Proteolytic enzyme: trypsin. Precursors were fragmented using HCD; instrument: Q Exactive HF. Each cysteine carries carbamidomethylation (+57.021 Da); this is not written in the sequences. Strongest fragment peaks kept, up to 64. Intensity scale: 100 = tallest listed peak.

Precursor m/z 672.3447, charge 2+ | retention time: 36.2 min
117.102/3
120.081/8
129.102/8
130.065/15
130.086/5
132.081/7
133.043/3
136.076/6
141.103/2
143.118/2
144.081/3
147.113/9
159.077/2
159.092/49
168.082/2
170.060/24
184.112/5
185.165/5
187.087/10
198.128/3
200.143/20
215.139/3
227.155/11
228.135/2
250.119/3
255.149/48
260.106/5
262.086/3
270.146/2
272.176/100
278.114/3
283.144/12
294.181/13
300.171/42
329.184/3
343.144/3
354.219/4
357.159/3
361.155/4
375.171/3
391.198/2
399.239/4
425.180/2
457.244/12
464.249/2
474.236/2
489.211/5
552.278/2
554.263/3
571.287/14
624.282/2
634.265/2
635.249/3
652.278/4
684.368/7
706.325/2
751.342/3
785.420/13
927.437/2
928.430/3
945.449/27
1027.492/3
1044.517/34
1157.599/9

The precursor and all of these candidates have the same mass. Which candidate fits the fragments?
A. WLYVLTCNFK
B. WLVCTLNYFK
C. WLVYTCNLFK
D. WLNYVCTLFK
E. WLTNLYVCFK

B (WLVCTLNYFK). The matched b and y ions number 5 for A, 11 for B, 7 for C, 5 for D and 5 for E.

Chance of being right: 99%
Peak labels: 120.081: imm. F | 129.102: y1-H2O | 130.086: y1-NH3 | 133.043: imm. C(cam) | 136.076: imm. Y | 147.113: y1 | 159.092: imm. W | 215.139: int TL | 228.135: int LN | 250.119: int NY-CO | 260.106: int VC | 262.086: int CT | 272.176: a2 | 278.114: int NY | 294.181: y2 | 300.171: b2 | 329.184: int TLN | 343.144: int VCT-H2O | 357.159: int CTL-H2O | 361.155: int VCT | 375.171: int CTL | 391.198: int LNY | 399.239: b3 | 425.180: int NYF | 457.244: y3 | 474.236: int LVCT | 489.211: int CTLN | 554.263: y4-NH3 | 571.287: y4 | 684.368: y5 | 785.420: y6 | 927.437: y7-H2O | 928.430: y7-NH3 | 945.449: y7 | 1027.492: y8-NH3 | 1044.517: y8 | 1157.599: y9